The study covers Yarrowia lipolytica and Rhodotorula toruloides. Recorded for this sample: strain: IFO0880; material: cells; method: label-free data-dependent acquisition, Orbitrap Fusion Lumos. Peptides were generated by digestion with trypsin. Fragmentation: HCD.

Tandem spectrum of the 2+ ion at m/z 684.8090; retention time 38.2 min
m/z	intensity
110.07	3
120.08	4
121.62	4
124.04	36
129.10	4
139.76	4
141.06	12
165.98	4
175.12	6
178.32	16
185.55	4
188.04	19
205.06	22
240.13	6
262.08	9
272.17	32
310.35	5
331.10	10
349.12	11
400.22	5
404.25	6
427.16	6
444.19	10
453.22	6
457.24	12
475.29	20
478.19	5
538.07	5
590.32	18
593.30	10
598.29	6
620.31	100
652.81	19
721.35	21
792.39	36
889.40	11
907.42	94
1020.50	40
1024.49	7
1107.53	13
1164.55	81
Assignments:
404.25  y4
475.29  y5 +A
590.32  y6 +D
721.35  y7 +M
792.39  y8 +A
907.42  y9 +D
1020.50  y10 +I
1107.53  y11 +S
1164.55  y12 +G
205.06  b2 +GM(ox)
262.08  b3 +G
349.12  b4 +S
129.10  y1-H2O
889.40  y9-H2O
141.06  b2-CH4SO
331.10  b4-H2O
444.19  b5-H2O
652.81  precursor-CH4SO^2
Best candidate: GM(ox)GSIDAMDAGTVK (0.99)
Modifications: oxidation on M2 | Molecular formula: C54H93N15O22S2 | Error: -1.9 ppm | Share of listed intensity explained: 59% | Residues whose order the peaks leave open: G1-M2, G11-K14